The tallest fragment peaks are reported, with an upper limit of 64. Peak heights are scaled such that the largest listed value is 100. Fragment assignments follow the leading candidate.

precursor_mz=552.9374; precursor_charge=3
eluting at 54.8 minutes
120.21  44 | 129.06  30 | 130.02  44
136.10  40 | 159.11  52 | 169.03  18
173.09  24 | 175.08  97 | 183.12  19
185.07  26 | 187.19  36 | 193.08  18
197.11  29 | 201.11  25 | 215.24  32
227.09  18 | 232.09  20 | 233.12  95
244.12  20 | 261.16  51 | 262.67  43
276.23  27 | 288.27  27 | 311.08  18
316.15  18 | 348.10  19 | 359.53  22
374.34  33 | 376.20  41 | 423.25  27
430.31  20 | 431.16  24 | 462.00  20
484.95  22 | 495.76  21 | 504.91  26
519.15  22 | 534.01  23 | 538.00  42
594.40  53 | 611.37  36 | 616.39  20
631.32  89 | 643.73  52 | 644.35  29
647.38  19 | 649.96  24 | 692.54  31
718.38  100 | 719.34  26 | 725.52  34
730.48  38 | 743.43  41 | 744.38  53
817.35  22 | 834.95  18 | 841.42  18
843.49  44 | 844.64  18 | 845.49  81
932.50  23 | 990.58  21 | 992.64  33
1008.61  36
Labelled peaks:
- 175.08: y1
- 276.23: y2
- 423.25: y3
- 725.52: y7
- 718.38: b6
- 817.35: b7
- 932.50: b8
- 649.96: y12-H2O++
- 120.21: Imm-F
- 719.34: b6 13C
Leading candidate: LRADFDVDSSGAFTR (confidence 99%)
PTMs: none; Monoisotopic mass: 1655.7903 Da; Share of listed intensity explained: 19%; Bond coverage: 6 of 14; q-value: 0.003; Organism: Mycolicibacterium smegmatis; Measured neutral mass: 1655.790 Da

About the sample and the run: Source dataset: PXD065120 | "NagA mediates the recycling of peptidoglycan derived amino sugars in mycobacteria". The material is from Mycolicibacterium smegmatis. Experimental condition: material: whole cells; medium: Middlebrook 7H9; time: mid-exponential phase (OD600 0.8); genotype: nagA deletion mutant. Proteins were cut into peptides with trypsin. The instrument in this experiment was Orbitrap Fusion. Expect fragment mass errors of up to 0.5 m/z.